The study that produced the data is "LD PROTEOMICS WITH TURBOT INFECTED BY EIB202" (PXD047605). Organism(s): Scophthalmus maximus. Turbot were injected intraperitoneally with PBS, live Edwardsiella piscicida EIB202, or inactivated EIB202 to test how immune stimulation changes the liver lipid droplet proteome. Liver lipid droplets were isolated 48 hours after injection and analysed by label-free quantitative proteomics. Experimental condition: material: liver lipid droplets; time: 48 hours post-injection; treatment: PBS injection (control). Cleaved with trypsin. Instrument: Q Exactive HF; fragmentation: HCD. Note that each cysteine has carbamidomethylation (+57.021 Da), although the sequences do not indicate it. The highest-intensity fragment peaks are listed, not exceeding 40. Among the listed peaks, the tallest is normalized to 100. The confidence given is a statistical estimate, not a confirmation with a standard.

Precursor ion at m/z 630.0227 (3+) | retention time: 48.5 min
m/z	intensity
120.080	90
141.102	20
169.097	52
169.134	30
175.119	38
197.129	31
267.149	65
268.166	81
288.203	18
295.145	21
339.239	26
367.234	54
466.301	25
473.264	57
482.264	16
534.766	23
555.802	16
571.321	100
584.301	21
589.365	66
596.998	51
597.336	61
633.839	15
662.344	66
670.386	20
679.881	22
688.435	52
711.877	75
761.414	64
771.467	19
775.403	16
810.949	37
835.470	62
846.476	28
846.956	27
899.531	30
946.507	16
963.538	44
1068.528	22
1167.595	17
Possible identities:
1. VPAVVVGVVGM[Oxidation]GHVPGIER | 99%
Mods: oxidation on M11
Calculated mass: 1887.0400 Da
Share of listed intensity explained: 61%
Backbone bonds with an ion: 12 of 18
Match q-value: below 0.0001
Stretches of unproven order: G10-H13, P15-E18
Ions assigned:
| m/z | ion |
|---|---|
| 571.321 | y5 |
| 268.166 | b3 |
| 711.877 | y14++ |
| 662.344 | y13++ |
| 761.414 | y15++ |
| 597.336 | y18+++ isotope |
| 367.234 | b4 |
| 169.097 | int PA |
| 596.998 | y18+++ |
| 175.119 | y1 |
| 810.949 | y16++ |
| 197.129 | b2 |
| 169.134 | a2 |
| 846.476 | y17++ |
| 339.239 | a4 |
| 466.301 | b5 |
| 534.766 | y10++ |
| 1068.528 | y10 |
| 679.881 | y14-CH4SO++ |
| 584.301 | y11++ |
| 670.386 | y6 |
| 141.102 | int PA-CO |
| 1167.595 | y11 |
| 633.839 | y12++ |